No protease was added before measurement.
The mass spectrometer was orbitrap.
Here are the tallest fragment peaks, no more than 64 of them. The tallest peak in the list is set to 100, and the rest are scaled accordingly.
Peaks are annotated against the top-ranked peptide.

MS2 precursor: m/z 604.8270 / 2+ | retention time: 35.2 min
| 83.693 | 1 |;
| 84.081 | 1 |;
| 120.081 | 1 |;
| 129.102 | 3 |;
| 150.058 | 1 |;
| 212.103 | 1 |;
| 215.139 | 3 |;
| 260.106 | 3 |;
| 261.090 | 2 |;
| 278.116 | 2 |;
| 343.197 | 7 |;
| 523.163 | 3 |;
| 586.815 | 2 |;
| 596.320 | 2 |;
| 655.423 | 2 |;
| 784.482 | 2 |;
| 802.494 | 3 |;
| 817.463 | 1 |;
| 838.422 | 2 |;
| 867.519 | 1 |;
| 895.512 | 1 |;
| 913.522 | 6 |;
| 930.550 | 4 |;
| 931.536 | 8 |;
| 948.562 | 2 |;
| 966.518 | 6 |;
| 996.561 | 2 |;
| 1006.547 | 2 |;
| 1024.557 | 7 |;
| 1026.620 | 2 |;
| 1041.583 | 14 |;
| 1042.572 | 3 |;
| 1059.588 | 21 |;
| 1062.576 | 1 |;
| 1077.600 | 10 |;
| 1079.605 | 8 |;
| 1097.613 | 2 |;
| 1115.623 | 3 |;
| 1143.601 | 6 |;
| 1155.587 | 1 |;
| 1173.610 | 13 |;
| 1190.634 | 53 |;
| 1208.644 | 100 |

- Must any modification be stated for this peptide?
  No.

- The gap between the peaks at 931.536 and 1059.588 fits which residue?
  A gap of 128.052 fits glutamine (Q), residue mass 128.059.

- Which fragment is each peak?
  y1 at 150.06, y2 at 278.12, y6 at 838.42, y7 at 966.52, y8 at 1079.61, b5 at 655.42, b6 at 802.49, b7 at 931.54, b8 at 1059.59, y2-H2O at 260.11, y2-NH3 at 261.09, y8-NH3 at 1062.58, b6-H2O at 784.48, b7-H2O at 913.52, b8-H2O at 1041.58, b8-NH3 at 1042.57, a2 at 215.14, precursor at 1208.64, immonium K-NH3 at 84.08, immonium F at 120.08

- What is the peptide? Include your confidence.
  ELKRKFEQM
Probability correct: 99%

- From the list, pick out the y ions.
  y1, y2, y6, y7 and y8.